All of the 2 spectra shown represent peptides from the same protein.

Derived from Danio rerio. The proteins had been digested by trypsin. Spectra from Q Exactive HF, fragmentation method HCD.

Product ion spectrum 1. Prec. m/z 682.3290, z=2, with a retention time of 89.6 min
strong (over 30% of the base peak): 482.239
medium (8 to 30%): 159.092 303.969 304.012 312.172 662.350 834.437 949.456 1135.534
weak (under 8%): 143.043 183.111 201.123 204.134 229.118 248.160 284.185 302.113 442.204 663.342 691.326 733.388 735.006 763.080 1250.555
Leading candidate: LDWDTAWDITK
Certainty: 0.99
Ion assignments: {"y2+": 248.160, "y5+": 662.350, "y6+": 733.388, "y7+": 834.437, "y8+": 949.456, "y9+": 1135.534, "y10+": 1250.555, "b2+": 229.118, "a2+": 201.123, "imm(W)": 159.092}

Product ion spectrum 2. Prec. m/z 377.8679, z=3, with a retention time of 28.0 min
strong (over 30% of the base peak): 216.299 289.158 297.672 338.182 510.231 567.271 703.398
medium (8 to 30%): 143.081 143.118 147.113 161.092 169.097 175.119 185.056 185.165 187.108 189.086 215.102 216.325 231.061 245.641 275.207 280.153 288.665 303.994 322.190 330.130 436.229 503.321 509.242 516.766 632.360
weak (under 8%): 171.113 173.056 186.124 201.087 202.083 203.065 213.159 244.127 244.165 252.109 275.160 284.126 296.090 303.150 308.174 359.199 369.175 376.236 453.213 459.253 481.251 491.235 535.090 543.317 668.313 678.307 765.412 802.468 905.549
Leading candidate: VDDVAELDKK
Certainty: 0.99
Ion assignments: {"y1+": 147.113, "y2+": 275.207, "y4+": 503.321, "y5+": 632.360, "y6+": 703.398, "y7+": 802.468, "y8++": 459.253, "y9++": 516.766, "b2+": 215.102, "b3+": 330.130, "y5-NH3++": 308.174, "a2+": 187.108}

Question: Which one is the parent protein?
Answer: Alpha-1,4 glucan phosphorylase (pygl, Q5RKM9).

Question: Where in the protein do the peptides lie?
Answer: LDWDTAWDITK (359-369), VDDVAELDKK (828-837).

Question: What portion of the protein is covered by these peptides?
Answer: 2% of the protein: 21 of 967 residues.